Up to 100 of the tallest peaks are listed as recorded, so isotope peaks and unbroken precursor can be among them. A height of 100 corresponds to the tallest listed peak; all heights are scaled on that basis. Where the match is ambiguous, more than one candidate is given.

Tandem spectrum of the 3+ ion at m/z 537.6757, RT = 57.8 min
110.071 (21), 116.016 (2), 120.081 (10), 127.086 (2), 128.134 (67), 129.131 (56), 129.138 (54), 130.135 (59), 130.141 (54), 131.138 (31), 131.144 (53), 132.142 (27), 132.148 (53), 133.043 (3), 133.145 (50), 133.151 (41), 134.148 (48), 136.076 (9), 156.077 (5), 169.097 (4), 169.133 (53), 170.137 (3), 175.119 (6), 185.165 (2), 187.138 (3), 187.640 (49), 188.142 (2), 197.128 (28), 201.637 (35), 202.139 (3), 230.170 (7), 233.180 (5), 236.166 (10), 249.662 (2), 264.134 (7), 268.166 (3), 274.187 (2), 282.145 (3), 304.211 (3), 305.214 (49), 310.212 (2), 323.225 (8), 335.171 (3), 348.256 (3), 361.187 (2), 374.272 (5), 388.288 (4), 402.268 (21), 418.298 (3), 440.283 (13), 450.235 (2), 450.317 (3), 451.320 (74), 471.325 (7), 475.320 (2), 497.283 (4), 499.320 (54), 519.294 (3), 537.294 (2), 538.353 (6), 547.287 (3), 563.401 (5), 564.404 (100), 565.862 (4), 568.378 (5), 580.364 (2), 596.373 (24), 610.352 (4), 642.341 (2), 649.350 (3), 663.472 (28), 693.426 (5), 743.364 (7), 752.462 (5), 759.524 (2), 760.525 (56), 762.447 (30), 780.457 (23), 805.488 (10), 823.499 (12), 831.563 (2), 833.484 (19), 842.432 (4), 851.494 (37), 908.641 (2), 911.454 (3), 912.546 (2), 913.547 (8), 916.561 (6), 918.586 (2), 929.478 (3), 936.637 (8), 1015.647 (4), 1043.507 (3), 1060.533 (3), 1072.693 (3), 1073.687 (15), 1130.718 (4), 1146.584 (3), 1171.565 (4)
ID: (+304.21)-PPPPSAPVIK(+304.21) [0.99]
Chemical formula: C64[13C]14H129N13[15N]4O18 | Backbone bonds with an ion: 9 of 9 | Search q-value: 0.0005 | Neutral mass: 1610.005 Da | Residues whose order the peaks leave open: none
Marked peaks: 451.320 y1 | 564.404 y2 | 663.472 y3 | 760.525 y4 | 831.563 y5 | 918.586 y6 | 1015.647 y7 | 402.268 b1 | 499.320 b2 | 596.373 b3 | 693.426 b4 | 780.457 b5 | 851.494 b6 | 762.447 b5-H2O | 833.484 b6-H2O | 374.272 a1 | 471.325 a2 | 568.378 a3 | 752.462 a5 | 823.499 a6 | 169.097 internal-AP | 169.133 internal-PV-CO | 197.128 internal-PV | 264.134 internal-PPS-H2O | 268.166 internal-APV | 282.145 internal-PPS | 310.212 internal-PVI | 450.235 internal-PPPSA | 547.287 internal-PPPSAP | 305.214 cleaved tag | 128.134 reporter | 129.131 reporter | 129.138 reporter | 130.135 reporter | 130.141 reporter | 131.138 reporter | 131.144 reporter | 132.142 reporter | 132.148 reporter | 133.145 reporter | 133.151 reporter | 134.148 reporter | 170.137 internal-PV-CO isotope

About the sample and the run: Sample origin: Rattus norvegicus. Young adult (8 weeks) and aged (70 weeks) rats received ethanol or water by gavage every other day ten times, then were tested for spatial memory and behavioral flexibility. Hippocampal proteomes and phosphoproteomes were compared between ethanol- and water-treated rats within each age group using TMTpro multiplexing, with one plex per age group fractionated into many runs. Proteins were cut into peptides with trypsin. The mass spectrometer used for acquisition was Q Exactive HF.